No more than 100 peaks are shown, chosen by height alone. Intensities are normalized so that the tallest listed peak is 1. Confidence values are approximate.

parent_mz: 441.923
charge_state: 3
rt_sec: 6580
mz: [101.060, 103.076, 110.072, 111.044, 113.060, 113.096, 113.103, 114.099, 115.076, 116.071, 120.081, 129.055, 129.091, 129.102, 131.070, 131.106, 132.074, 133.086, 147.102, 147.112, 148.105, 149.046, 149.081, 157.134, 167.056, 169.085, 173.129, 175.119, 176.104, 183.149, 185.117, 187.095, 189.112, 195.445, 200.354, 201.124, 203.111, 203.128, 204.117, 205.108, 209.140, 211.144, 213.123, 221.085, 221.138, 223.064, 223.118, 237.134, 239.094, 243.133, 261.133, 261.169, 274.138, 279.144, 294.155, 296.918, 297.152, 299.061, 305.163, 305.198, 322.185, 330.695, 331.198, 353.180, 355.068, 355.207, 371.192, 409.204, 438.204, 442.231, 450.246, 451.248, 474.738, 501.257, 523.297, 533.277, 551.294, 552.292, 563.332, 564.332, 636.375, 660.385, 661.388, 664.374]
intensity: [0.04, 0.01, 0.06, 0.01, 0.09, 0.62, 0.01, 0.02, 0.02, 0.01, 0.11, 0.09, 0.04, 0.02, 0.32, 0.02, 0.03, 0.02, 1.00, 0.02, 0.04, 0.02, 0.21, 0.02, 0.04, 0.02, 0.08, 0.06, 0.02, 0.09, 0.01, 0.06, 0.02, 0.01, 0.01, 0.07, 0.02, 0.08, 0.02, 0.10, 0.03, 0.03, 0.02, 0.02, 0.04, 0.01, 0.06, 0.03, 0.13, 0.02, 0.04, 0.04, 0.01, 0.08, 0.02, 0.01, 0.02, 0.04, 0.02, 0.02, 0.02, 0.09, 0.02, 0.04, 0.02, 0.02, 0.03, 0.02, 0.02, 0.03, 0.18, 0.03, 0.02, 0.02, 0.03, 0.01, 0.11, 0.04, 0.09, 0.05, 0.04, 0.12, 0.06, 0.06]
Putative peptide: HVGISGLPLGAFR 99%
Mods: none
Calculated mass: 1322.7459 Da
Matched intensity: 23%
Backbone bonds with an ion: 8 of 12
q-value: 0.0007
Neutral mass: 1322.747 Da
Order taken from the database: H1-V2, I4-G6, G10-A11
Assigned peaks: 175.119 -> y1 | 322.185 -> y2 | 450.246 -> y4 | 563.332 -> y5 | 660.385 -> y6 | 330.695 -> y6 2+ | 237.134 -> b2 | 294.155 -> b3 | 551.294 -> b6 | 664.374 -> b7 | 305.163 -> y2-NH3 | 533.277 -> b6-H2O | 209.140 -> a2 | 523.297 -> a6 | 110.072 -> imm H | 120.081 -> imm F | 331.198 -> y6 2+ isotope | 451.248 -> y4 isotope | 552.292 -> b6 isotope | 564.332 -> y5 isotope | 661.388 -> y6 isotope

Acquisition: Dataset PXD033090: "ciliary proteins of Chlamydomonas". organism=Chlamydomonas reinhardtii. Sample details: strain: 21gr (CC-1690, mt+); genotype: wild type; material: cilia. Protease: trypsin. Instrument: Q Exactive HF (fragmentation by HCD).